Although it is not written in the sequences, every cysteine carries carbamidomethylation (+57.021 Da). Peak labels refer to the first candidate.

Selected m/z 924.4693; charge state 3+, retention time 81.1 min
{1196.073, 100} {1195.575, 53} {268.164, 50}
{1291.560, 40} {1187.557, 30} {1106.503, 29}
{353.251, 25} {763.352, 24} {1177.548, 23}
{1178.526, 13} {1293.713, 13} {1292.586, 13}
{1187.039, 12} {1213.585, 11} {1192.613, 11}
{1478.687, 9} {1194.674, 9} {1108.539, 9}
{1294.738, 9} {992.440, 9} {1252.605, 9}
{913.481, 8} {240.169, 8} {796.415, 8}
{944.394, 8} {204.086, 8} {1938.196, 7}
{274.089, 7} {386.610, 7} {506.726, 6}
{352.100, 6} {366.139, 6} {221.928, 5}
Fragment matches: 240.17 a3, 268.16 b3, 763.35 y5, 1106.50 y8, 1177.55 y9, 1194.67 b11, 1195.58 y19^2+, 1196.07 y19^2+ M+1, 1291.56 y10, 1293.71 b12
Leading candidate: GPLLPNRPFTTVWNANTQWCLER selected as M+1 [80%] / GPLLPNRPFTTVWN(deam)ANTQWCLER [10%]

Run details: The sample originates from Homo sapiens. Conditions of this sample: material: urine; method: MStern blot, Q Exactive, 75 min gradient, DDA. The enzyme used for digestion was trypsin. These are HCD spectra.